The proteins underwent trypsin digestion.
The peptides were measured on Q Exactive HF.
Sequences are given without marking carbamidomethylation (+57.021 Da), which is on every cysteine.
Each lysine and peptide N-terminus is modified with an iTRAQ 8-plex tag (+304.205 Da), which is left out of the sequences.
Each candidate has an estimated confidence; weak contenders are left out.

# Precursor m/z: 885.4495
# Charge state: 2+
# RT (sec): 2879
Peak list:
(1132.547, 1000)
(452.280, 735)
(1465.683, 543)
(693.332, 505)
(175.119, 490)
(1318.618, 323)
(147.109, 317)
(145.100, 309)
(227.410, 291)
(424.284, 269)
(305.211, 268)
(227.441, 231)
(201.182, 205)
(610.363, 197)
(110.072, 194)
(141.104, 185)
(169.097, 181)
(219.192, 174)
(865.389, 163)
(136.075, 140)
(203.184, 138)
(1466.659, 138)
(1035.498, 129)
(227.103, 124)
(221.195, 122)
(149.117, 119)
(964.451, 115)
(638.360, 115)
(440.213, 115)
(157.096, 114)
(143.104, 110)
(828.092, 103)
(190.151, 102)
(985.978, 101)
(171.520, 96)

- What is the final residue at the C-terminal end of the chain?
  Arginine, symbol R.

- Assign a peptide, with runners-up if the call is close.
  FWPAVGN(deam)CSSAIR
Chance of being right: 0.98

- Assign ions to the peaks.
  175.119 y1+, 693.332 y6+, 865.389 y8+, 964.451 y9+, 1035.498 y10+, 1132.547 y11+, 1318.618 y12+, 452.280 b1+, 638.360 b2+, 1465.683 b11-NH3+, 424.284 a1+, 610.363 a2+, 141.104 int PA-CO, 157.096 int VG, 169.097 int PA, 440.213 int PAVGN(deam), 305.211 whole tag

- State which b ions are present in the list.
  b1 and b2.

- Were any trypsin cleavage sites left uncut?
  It has none.